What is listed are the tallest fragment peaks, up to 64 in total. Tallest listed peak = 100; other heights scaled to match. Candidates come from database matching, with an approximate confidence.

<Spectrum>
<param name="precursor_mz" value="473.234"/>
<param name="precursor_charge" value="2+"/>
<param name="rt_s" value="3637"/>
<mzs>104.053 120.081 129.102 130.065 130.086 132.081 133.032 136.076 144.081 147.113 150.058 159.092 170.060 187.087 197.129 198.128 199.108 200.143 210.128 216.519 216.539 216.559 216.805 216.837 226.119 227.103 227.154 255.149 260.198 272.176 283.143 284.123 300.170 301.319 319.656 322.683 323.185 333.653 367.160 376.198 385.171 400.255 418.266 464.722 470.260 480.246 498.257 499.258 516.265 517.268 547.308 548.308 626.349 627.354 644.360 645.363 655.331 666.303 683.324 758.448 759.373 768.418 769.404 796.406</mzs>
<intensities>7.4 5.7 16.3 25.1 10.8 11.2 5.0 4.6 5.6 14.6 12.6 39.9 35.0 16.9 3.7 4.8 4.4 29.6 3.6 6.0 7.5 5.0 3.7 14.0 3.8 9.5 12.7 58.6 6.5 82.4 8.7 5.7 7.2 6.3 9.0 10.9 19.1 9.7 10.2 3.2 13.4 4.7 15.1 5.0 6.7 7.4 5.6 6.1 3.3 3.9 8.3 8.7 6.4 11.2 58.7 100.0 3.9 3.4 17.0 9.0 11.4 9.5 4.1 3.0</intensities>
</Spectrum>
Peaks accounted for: y1 = 150.058, y5 = 644.360, y5^2+ = 322.683, y6 = 759.373, b5 = 683.324, b6 = 796.406, b5-NH3 = 666.303, b5-NH3^2+ = 333.653, a5 = 655.331, a6 = 768.418, precursor-NH3^2+ = 464.722, imm. M = 104.053, imm. W = 159.092
Peptide candidates:
#1 WDRPQIM | fair, 80%
#2 WDPRQIM | speculative, 5%
The order of two neighbouring residues is in doubt.
Measured neutral mass: 944.453 Da

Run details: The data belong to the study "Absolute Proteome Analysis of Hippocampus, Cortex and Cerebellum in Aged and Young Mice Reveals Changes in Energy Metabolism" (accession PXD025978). The sample was obtained from Mus musculus. enzyme=trypsin. Run on Q Exactive HF, fragmented with HCD.